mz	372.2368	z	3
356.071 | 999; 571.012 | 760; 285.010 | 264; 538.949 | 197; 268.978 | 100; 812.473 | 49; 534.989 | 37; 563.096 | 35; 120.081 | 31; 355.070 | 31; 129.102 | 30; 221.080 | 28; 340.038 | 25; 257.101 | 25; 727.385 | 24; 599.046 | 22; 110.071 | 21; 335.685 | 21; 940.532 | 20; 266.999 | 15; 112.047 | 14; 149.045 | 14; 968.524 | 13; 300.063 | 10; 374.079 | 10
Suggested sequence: KEKELALRK [35%]
Peak labels: 812.473 b(7), 129.102 y(1)-H2O

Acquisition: The sample comes from Homo sapiens. The sample: material: primary tumor tissue (sigmoid colon); clinical group: colon adenocarcinoma; extract: HLA class I peptides (W6/32 immunoprecipitation). Proteolytic digestion was not part of the sample preparation. Mass spectrometer: Orbitrap Ascend.